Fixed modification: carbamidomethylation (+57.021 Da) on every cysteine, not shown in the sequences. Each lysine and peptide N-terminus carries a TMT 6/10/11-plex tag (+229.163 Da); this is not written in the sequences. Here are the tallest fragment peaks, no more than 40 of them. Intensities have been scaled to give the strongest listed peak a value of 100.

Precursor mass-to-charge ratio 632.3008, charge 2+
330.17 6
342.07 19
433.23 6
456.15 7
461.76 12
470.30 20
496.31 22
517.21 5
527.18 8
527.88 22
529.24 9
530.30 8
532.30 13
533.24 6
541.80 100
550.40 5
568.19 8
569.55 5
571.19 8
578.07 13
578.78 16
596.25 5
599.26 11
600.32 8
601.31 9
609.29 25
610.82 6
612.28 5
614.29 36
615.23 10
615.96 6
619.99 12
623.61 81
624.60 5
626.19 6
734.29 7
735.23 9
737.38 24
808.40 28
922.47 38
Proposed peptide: HELQANCY, 99%
Calculated monoisotopic mass: 1262.5917 Da
Precursor error: -3.6 ppm
Share of listed intensity explained: 56%
Source protein: Cofilin-1 (Cfl1, P45592)
Organism: Rattus norvegicus
Observed mass: 1262.587 Da
Order not fixed by the main ion series: H1-E2
Fragment assignments:
y2 342.07
y3 456.15
y4 527.18
b2 496.31
b3 609.29
b4 737.38
b5 808.40
b6 922.47
b6^2+ 461.76
b7^2+ 541.80
p-H2O^2+ 623.61

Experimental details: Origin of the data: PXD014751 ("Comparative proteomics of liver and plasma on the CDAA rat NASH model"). organism=Rattus norvegicus. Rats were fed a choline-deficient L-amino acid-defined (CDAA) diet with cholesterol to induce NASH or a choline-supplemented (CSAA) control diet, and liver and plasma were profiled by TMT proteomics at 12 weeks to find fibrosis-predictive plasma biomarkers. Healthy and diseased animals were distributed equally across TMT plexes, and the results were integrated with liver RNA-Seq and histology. Liver homogenised, or plasma depleted of six abundant proteins; SDS denaturation, TCEP/iodoacetamide, acetone precipitation, trypsin/LysC digest, TMT labelling, high-pH reversed-phase fractionation into 8 fractions; nanoLC C18 75 cm, Orbitrap Fusion Lumos SPS-MS3. The sample: strain: Han Wistar (RjHan:WI); time: 12 weeks on diet; diet: CDAA and CSAA animals mixed in one TMT plex. Enzyme: trypsin. Acquisition: CID on Orbitrap Fusion Lumos. Fragment m/z values are accurate only to about 0.5.